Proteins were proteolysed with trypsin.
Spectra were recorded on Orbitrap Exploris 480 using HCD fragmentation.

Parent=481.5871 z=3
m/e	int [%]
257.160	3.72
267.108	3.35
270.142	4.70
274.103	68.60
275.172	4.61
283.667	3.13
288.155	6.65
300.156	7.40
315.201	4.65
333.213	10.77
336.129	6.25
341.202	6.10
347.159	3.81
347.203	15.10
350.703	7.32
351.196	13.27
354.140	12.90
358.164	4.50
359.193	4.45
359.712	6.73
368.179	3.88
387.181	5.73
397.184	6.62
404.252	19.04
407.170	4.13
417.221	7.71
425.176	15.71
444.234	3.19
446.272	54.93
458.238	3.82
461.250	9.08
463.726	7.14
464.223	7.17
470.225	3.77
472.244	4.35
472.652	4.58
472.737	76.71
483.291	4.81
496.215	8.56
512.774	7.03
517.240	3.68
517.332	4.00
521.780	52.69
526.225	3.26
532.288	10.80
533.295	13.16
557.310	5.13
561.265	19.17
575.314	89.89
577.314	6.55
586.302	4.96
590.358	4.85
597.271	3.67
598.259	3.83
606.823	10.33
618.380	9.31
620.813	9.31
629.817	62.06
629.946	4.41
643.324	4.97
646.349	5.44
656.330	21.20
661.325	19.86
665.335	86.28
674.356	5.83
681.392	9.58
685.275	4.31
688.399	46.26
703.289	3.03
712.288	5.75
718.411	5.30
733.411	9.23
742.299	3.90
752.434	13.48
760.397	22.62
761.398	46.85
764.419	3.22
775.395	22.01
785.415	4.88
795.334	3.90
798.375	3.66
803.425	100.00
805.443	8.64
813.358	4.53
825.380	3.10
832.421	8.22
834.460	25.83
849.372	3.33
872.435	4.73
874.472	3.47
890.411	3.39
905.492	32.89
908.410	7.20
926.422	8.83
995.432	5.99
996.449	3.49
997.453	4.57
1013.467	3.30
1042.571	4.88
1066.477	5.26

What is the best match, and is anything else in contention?
LASEHATDTIASVK (99%)

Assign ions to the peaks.
- 665.335: y13^2
- 629.817: y12^2
- 521.780: y10^2
- 905.492: y9
- 834.460: y8
- 656.330: y13-18^2
- 404.252: y4
- 425.176: internal ASEH
- 354.140: internal SEH
- 333.213: y3
- 618.380: y6
- 620.813: y12-18^2
- 733.411: y7
- 926.422: b9
- 908.410: b9-18
- 512.774: y10-18^2
- 336.129: internal SEH-18
- 586.302: y11^2
- 315.201: y3-18
- 517.332: y5
- 825.380: b8
Likely interfering peptide: AEVEAWQK, 2+, precursor 480.74. Ions: y2 275.172, b3 300.156, y3 461.250, y4 532.288, y6 760.397